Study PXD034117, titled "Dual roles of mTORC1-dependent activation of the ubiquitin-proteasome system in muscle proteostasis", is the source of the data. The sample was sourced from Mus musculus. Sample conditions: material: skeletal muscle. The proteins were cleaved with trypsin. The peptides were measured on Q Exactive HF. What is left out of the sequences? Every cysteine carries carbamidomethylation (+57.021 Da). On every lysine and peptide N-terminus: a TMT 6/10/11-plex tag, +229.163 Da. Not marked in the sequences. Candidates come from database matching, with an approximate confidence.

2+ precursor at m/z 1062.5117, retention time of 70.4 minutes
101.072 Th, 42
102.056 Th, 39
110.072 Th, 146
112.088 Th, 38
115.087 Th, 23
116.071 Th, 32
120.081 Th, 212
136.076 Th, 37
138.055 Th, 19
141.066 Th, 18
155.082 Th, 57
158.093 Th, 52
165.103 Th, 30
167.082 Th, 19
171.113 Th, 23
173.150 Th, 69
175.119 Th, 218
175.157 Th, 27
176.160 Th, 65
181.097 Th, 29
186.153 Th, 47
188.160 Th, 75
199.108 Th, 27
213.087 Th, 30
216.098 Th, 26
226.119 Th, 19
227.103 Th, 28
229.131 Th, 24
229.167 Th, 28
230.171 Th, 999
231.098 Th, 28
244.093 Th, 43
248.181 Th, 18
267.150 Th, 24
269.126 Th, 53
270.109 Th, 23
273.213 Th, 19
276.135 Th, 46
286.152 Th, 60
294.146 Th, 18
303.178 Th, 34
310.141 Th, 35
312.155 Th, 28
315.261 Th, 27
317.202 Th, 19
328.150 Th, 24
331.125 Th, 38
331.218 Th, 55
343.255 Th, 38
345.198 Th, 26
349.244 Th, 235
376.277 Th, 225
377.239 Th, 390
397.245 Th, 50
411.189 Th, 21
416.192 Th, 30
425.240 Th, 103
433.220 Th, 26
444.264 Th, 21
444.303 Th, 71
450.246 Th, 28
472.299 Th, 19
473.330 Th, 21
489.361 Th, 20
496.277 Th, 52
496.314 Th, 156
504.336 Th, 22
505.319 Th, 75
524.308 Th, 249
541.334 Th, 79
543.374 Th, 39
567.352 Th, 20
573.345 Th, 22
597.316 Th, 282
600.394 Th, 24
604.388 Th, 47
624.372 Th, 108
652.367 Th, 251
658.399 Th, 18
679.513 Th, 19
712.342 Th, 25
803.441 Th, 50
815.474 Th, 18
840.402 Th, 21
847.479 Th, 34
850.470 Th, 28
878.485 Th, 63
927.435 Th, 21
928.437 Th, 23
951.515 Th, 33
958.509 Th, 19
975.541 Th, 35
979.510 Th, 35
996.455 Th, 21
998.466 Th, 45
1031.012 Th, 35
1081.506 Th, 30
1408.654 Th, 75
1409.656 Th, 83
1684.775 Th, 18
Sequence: FFQPTEM[+15.9949]ASQDFFQR
Est. probability: 99%
Modifications: oxidation on M7
Monoisotopic mass: 2122.9985 Da
Precursor mass error: +4.9 ppm
Explained intensity: 60%
Cleavages seen: 13 of 14
Protein's organism: Mus musculus
Order not shown by the fragments: P4-T5
Peaks accounted for: 175.119 y1; 303.178 y2; 450.246 y3; 597.316 y4; 712.342 y5; 840.402 y6; 927.435 y7; 998.466 y8; 377.239 b1; 524.308 b2; 652.367 b3; 850.470 b5; 979.510 b6; 158.093 y1-NH3; 286.152 y2-NH3; 433.220 y3-NH3; 1081.506 y9-CH4SO; 1408.654 y12-CH4SO; 349.244 a1; 496.314 a2; 624.372 a3; 951.515 a6; 310.141 int. PTE-H2O; 328.150 int. PTE; 331.125 int. SQD; 101.072 Q immonium; 102.056 E immonium; 112.088 R-NH3 immonium; 120.081 F immonium; 230.171 cleaved tag; 928.437 y7 iso1; 1409.656 y12-CH4SO iso1